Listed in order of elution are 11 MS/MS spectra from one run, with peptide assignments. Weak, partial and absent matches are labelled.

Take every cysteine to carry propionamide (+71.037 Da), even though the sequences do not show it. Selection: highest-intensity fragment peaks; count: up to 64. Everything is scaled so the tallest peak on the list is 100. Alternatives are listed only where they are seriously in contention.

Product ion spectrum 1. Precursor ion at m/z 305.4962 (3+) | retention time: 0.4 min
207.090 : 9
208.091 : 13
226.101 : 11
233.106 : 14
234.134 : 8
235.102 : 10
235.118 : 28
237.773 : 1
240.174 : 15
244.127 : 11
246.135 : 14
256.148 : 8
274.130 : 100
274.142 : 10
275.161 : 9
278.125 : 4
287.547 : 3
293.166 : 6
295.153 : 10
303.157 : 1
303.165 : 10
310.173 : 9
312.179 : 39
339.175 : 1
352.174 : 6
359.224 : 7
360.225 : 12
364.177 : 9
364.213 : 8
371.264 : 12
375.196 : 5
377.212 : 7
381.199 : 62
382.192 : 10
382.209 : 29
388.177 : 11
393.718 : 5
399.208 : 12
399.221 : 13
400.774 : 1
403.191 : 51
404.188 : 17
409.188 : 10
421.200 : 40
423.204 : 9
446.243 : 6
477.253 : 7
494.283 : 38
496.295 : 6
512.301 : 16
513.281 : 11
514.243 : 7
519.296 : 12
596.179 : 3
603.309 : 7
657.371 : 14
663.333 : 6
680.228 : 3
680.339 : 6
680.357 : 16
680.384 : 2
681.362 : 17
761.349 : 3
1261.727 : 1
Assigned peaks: y2+ 312.179, y3+ 381.199, y4+ 494.283, y5+ 680.357, b2+ 235.118, b3+ 421.200, b5+ 603.309, y2-NH3+ 295.153, y3-NH3+ 364.177, y4-NH3+ 477.253, y5-NH3+ 663.333, b3-H2O+ 403.191
Putative peptide: HPWIS[Dehydrated]HR
Certainty: high
Runners-up: none
Chemical formula: C43H59N15O8 | Observed mass: 913.467 Da

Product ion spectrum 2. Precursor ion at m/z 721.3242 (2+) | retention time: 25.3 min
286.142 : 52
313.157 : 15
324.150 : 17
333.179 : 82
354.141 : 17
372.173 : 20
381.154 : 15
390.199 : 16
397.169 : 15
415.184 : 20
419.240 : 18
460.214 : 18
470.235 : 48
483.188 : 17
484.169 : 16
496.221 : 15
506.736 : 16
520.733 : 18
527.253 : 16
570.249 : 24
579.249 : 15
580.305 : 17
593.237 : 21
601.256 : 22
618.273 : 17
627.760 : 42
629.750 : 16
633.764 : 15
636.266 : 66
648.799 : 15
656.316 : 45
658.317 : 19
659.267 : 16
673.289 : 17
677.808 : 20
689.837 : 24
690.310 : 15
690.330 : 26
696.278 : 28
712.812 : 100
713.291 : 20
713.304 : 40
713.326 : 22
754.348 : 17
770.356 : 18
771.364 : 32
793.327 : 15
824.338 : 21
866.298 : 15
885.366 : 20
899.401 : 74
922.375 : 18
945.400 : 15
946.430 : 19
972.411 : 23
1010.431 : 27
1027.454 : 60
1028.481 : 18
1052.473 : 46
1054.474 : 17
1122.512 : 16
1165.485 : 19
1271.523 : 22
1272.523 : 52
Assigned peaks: y3+ 333.179, y4+ 470.235, y5+ 656.316, y6+ 770.356, y7+ 899.401, y8+ 1027.454, y10+ 1271.523, y10++ 636.266, b3+ 286.142, b4+ 415.184, b8+ 972.411, y8-NH3+ 1010.431, y9-NH3++ 570.249, y10-NH3++ 627.760, b4-H2O+ 397.169, precursor-NH3++ 712.812
Putative peptide: GIDEQENWHEGK
Certainty: very high
Runners-up: none
Chemical formula: C61H88N18O23 | Observed mass: 1440.634 Da

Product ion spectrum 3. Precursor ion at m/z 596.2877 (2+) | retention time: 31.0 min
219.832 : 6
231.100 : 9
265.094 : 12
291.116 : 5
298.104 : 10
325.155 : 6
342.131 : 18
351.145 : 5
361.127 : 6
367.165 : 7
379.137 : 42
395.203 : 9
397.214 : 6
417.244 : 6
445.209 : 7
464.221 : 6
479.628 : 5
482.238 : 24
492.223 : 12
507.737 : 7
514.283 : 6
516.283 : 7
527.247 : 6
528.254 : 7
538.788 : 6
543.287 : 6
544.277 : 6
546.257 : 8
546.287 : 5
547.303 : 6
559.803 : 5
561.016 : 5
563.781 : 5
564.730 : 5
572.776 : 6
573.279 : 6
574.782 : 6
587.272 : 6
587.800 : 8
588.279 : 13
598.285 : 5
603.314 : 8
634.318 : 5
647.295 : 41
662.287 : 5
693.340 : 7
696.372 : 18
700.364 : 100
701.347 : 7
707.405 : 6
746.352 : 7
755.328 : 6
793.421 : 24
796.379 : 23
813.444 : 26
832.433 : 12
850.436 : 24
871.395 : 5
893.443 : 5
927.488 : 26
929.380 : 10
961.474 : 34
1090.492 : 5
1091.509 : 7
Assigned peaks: y3+ 395.203, y4+ 482.238, y6+ 696.372, y7+ 793.421, y7++ 397.214, y8+ 850.436, y9+ 961.474, b2+ 231.100, b3+ 342.131, y4-H2O+ 464.221, y8-H2O+ 832.433, precursor-H2O++ 587.272, EE[Dehydrated]G internal 298.104, E[Dehydrated]GPT internal 367.165
Putative peptide: TEE[Dehydrated]GPTLSYGR
Certainty: moderate
Runners-up: T[Dehydrated]EEGPTLSYGR (very low)
Observed mass: 1190.561 Da

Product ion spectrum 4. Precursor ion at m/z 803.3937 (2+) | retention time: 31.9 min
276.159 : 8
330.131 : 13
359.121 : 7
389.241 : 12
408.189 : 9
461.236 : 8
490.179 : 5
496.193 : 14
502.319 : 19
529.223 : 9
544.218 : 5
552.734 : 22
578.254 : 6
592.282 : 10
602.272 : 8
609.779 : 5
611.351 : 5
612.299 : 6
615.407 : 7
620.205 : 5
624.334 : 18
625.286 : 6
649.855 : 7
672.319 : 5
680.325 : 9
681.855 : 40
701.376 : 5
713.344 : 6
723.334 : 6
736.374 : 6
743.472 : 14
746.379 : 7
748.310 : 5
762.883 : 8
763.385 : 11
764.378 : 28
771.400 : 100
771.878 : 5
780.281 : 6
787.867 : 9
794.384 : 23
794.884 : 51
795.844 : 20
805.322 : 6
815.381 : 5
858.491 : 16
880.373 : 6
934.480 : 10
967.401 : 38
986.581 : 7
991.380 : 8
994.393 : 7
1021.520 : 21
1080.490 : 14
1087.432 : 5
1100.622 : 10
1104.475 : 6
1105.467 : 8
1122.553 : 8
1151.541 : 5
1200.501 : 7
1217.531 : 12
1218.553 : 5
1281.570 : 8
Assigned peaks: y2+ 276.159, y3+ 389.241, y4+ 502.319, y5+ 615.407, y6+ 743.472, y7+ 858.491, y8+ 986.581, y9+ 1100.622, y10++ 624.334, y11++ 681.855, y12++ 746.379, b3+ 359.121, b5+ 620.205, b8+ 991.380, b8++ 496.193, b9+ 1104.475, b9++ 552.734, b10+ 1217.531, y11-CH4SO++ 649.855, b9-NH3+ 1087.432, b9-NH3++ 544.218, b10-NH3+ 1200.501, precursor-CH4SO++ 771.400, precursor-H2O++ 794.384, precursor-NH3++ 794.884
Putative peptide: NEDM[Oxidation]NKDQILLEK
Certainty: very high
Runners-up: none
Chemical formula: C66H112N18O26S | Observed mass: 1604.773 Da

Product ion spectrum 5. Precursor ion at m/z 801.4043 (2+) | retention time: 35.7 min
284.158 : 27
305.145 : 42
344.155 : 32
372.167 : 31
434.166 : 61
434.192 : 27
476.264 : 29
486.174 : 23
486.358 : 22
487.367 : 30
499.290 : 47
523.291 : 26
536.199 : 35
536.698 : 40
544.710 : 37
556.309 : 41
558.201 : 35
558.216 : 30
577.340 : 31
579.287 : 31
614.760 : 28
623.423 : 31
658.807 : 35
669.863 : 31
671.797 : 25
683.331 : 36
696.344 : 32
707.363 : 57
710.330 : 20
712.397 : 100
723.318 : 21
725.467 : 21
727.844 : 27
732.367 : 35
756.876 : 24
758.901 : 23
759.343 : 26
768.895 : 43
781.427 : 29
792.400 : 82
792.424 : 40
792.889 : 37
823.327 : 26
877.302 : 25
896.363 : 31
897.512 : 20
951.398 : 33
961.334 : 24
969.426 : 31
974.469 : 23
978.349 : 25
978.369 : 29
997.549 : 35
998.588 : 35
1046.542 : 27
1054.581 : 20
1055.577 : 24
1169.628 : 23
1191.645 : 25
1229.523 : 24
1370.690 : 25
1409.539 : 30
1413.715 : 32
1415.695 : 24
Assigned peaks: y4+ 486.358, y5+ 623.423, y9+ 1054.581, y10+ 1191.645, y11++ 669.863, b7+ 877.302, b8+ 978.369, b9++ 558.216, b10++ 614.760, b12++ 727.844, b8-NH3+ 961.334, precursor-CH4SO++ 768.895, y9+ 13C 1055.577
Putative peptide: M[Oxidation]DFHSQDTHLILK picked at isotope +1
Certainty: low
Runners-up: STSSAGNTALHVAVMR (very low)
Observed mass: 1600.794 Da (M+1 peak)

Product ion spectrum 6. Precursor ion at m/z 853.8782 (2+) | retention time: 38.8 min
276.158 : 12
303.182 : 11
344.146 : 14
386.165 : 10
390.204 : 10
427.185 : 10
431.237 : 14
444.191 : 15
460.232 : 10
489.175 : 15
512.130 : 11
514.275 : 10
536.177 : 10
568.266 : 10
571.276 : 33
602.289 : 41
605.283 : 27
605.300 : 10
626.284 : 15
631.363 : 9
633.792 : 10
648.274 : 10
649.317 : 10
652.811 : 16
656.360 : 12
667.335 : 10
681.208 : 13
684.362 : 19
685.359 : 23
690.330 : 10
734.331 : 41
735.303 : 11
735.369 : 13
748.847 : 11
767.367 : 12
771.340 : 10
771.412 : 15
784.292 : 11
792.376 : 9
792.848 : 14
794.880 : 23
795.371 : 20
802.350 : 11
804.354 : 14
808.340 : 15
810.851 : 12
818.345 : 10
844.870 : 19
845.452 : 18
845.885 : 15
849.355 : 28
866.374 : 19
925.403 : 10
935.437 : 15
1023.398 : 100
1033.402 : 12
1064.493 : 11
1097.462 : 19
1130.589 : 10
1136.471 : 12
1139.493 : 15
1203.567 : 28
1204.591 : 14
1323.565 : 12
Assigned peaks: y3+ 303.182, y4+ 431.237, y5+ 605.283, y6+ 734.331, y7+ 849.355, y8+ 1023.398, y9+ 1136.471, y13++ 804.354, b5+ 571.276, b6+ 684.362, b6-NH3+ 667.335, a6+ 656.360, precursor-H2O++ 844.870, LDD internal 344.146, ECQG internal 489.175
Putative peptide: VLDDQLCDECQGAR
Certainty: very high
Runners-up: none
Chemical formula: C67H111N21O27S2 | Observed mass: 1705.742 Da

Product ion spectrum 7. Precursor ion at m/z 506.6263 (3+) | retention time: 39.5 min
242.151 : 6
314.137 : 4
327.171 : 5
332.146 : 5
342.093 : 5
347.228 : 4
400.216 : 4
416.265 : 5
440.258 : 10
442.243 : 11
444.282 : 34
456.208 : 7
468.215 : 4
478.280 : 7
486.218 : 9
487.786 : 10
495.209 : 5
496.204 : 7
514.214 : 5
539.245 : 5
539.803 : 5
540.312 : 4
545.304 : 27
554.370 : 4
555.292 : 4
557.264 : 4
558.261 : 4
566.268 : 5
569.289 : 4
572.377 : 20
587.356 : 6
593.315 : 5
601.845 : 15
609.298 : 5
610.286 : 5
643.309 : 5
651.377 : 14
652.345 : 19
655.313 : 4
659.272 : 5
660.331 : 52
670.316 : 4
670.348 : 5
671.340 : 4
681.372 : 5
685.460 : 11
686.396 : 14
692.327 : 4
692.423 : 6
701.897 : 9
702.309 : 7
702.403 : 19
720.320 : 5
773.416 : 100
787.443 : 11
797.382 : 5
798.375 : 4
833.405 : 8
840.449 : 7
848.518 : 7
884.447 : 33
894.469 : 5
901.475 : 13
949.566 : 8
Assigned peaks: y3+ 347.228, y4+ 444.282, y5+ 572.377, y6+ 685.460, y7+ 848.518, y8+ 949.566, y9++ 539.803, b5+ 440.258, b6+ 569.289, b7+ 670.348, b8+ 833.405, y5-H2O+ 554.370
Putative peptide: LATAT[Dehydrated]ETYIKPISK
Certainty: very low
Runners-up: LAT[Dehydrated]ATETYIKPISK (very low); LATATE[Dehydrated]TYIKPISK (very low)
Observed mass: 1516.857 Da

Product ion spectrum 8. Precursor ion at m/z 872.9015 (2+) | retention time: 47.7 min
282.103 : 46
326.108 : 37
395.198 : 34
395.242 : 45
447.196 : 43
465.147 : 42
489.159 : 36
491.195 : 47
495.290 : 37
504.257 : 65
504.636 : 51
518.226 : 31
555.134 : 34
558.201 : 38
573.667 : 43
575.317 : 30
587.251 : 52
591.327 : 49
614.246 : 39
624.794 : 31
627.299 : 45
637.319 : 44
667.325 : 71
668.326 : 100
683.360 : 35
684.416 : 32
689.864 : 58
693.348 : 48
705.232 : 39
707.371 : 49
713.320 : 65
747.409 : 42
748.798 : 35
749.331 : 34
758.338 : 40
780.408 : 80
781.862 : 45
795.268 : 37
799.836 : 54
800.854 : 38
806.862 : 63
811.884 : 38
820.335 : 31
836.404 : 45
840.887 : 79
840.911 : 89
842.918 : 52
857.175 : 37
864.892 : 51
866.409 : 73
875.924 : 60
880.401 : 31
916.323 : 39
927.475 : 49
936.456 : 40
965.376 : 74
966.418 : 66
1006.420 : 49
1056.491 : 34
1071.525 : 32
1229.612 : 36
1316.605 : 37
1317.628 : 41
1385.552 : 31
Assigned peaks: y4+ 504.257, y5+ 667.325, y6+ 780.408, y7+ 927.475, b5+ 558.201, b6+ 705.232, b8+ 965.376, b13++ 799.836, b3-H2O+ 282.103
Putative peptide: PSDEEM[Oxidation]LFIYGHYK
Certainty: very high
Runners-up: none
Chemical formula: C80H113N17O25S | Observed mass: 1743.788 Da

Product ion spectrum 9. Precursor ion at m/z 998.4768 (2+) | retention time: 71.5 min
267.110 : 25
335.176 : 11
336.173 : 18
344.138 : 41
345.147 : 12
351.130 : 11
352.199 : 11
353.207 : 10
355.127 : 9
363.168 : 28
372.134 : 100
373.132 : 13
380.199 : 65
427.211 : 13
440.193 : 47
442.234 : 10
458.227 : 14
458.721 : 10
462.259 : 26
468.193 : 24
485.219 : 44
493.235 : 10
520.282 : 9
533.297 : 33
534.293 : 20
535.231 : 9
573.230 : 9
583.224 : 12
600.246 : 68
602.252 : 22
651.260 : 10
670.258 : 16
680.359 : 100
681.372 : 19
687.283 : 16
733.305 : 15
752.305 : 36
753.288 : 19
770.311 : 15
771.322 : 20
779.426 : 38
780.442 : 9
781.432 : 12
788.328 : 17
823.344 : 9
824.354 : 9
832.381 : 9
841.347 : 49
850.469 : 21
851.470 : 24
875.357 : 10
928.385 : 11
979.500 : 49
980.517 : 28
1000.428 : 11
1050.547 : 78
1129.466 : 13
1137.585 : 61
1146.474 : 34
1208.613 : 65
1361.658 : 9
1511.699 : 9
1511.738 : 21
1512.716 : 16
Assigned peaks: nothing assigned
Putative peptide: unidentified
Observed mass: 1994.939 Da

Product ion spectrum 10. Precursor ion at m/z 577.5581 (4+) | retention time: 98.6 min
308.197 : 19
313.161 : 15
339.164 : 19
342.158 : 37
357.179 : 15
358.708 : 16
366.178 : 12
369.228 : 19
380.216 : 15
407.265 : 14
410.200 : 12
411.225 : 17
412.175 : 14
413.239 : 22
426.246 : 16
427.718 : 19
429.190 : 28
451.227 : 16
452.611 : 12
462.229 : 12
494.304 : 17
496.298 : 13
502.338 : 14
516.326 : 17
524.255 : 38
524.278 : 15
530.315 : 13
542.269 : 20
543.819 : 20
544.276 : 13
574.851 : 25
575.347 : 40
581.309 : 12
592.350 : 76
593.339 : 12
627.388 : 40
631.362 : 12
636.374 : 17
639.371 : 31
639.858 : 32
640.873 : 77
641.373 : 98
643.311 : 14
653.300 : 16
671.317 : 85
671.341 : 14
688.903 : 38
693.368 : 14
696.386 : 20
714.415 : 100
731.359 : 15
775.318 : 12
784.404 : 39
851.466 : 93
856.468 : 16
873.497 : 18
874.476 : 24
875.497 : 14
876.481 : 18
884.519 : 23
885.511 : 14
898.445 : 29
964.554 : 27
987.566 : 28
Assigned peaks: y3+ 407.265, y4+ 494.304, y6+ 636.374, y8+ 874.476, y10++ 543.819, y11++ 592.350, y12++ 640.873, b3+ 342.158, b4+ 429.190, b5+ 542.269, b6+ 671.317, b7+ 784.404, b8+ 898.445, b14+++ 524.278, y8-H2O+ 856.468, y13-H2O++ 696.386, b5-H2O+ 524.255, b6-H2O+ 653.300, PPL internal 308.197, ELN internal 357.179, y12++ 13C 641.373
Putative peptide: GFHSIELNEPPLVHTAASLFK
Certainty: very high
Runners-up: none
Chemical formula: C107H163N27O30 | Observed mass: 2306.203 Da

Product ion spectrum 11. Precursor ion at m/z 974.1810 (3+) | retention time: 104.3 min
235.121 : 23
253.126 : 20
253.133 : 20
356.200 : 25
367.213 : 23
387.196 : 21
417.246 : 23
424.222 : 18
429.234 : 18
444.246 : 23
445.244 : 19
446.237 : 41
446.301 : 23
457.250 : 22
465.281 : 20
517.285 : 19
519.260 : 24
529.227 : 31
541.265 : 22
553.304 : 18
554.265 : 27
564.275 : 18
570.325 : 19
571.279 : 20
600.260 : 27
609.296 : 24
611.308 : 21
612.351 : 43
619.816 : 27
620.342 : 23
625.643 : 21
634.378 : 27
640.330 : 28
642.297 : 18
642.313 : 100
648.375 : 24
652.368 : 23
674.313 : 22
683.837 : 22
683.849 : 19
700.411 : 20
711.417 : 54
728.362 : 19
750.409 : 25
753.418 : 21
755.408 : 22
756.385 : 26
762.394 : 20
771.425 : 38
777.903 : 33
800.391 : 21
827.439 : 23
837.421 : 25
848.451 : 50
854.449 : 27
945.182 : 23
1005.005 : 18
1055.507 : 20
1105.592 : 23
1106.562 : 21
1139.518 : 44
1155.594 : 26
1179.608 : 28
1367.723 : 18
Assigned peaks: y2+ 253.126, y4+ 465.281, y5+ 612.351, y6+ 711.417, b5+ 553.304, b6+ 652.368, b8+ 854.449, b10+ 1055.507, b8-NH3+ 837.421
Putative peptide: LPENVVAMSNLSEAVQDADLLVFVIPH
Certainty: high
Runners-up: none
Chemical formula: C131H210N32O41S | Observed mass: 2919.521 Da

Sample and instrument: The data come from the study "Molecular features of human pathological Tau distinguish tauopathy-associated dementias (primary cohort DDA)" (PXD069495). Biological source: Homo sapiens. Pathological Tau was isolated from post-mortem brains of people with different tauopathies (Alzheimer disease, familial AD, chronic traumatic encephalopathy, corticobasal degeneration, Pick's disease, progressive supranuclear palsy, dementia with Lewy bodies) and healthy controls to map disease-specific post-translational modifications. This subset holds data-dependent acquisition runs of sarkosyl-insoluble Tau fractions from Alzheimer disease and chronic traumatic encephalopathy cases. The sample: material: cerebral cortex; clinical group: chronic traumatic encephalopathy; extract: sarkosyl-insoluble fraction. The proteins were cleaved with trypsin. The instrument in this experiment was timsTOF Pro.